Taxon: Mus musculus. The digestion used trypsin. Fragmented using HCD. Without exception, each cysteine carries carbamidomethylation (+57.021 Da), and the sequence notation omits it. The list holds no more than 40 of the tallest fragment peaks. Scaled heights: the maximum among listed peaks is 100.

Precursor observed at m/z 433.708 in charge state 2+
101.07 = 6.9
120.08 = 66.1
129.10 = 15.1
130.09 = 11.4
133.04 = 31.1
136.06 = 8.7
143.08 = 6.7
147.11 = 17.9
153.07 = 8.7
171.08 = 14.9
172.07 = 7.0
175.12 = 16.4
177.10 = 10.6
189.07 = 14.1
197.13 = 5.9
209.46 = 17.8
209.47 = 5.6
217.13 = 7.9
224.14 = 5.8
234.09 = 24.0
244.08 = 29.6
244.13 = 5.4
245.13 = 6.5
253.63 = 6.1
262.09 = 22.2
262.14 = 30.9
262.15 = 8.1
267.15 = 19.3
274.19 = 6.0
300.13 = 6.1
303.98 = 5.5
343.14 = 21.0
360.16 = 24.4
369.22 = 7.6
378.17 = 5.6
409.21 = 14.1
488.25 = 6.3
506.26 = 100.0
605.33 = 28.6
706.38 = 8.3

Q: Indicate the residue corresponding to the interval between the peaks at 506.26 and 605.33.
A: Between the peaks lies a gap of 99.07, matching valine (V), for which the residue mass is 99.07.

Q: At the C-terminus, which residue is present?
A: Lysine, written K.

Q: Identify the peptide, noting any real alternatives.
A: CTVPFDK (almost certain)

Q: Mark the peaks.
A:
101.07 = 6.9 [?]
120.08 = 66.1 [immonium F]
129.10 = 15.1 [y1-H2O]
130.09 = 11.4 [y1-NH3]
133.04 = 31.1 [a1]
136.06 = 8.7 [?]
143.08 = 6.7 [?]
147.11 = 17.9 [y1]
153.07 = 8.7 [?]
171.08 = 14.9 [?]
172.07 = 7.0 [?]
175.12 = 16.4 [?]
177.10 = 10.6 [?]
189.07 = 14.1 [?]
197.13 = 5.9 [int. VP]
209.46 = 17.8 [?]
209.47 = 5.6 [?]
217.13 = 7.9 [int. PF-CO]
224.14 = 5.8 [?]
234.09 = 24.0 [a2]
244.08 = 29.6 [b2-H2O]
244.13 = 5.4 [y2-H2O]
245.13 = 6.5 [int. PF]
253.63 = 6.1 [y4++]
262.09 = 22.2 [b2]
262.14 = 30.9 [y2]
262.15 = 8.1 [?]
267.15 = 19.3 [?]
274.19 = 6.0 [?]
300.13 = 6.1 [?]
303.98 = 5.5 [?]
343.14 = 21.0 [b3-H2O]
360.16 = 24.4 [int. PFD]
369.22 = 7.6 [?]
378.17 = 5.6 [?]
409.21 = 14.1 [y3]
488.25 = 6.3 [y4-H2O]
506.26 = 100.0 [y4]
605.33 = 28.6 [y5]
706.38 = 8.3 [y6]

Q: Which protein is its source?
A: SRA stem-loop-interacting RNA-binding protein, mitochondrial (Slirp, Q9D8T7), residues 48 to 54.